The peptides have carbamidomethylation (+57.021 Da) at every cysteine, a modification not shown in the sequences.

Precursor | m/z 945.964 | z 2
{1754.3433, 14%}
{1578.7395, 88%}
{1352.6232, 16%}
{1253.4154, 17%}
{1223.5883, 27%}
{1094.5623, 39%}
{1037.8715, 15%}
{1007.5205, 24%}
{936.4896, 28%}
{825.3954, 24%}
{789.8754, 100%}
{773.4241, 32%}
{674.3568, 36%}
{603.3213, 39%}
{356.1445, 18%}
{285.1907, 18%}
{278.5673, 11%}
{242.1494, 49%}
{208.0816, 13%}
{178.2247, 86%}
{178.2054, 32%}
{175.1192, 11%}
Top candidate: LGAAPEEESAYVAGEK[+114.0429]R (99%)
PTMs: a diglycine remnant of ubiquitin on K16
Bonds covered: 11 of 16
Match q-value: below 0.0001
From protein: NSFL1 cofactor p47 (NSFL1C, Q9UNZ2)
Residues: 157-173
Organism: Homo sapiens
Neutral mass: 1889.913 Da
Order not fixed by the main ion series: L1-A3, P5-E6, G14-K16
Labelled peaks:
m/z 175.12: y1+
m/z 242.15: b3+
m/z 356.14: int(PEE)
m/z 603.32: y4+
m/z 674.36: y5+
m/z 773.42: y6+
m/z 789.88: y13++
m/z 825.40: y14++
m/z 936.49: y7+
m/z 1007.52: y8+
m/z 1094.56: y9+
m/z 1223.59: y10+
m/z 1352.62: y11+
m/z 1578.74: y13+

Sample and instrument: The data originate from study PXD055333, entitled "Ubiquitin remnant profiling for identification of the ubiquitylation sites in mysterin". Origin (species): Homo sapiens. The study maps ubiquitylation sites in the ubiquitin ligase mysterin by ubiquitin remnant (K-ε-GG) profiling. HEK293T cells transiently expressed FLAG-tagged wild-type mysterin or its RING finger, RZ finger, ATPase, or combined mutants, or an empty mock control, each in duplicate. The sample: strain: HEK293T; material: cells; genotype: mysterin wild type overexpression; extract: K-ε-GG ubiquitin remnant peptide enrichment. The proteins underwent trypsin digestion. MS2 spectra: HCD, acquired on Orbitrap Fusion Lumos.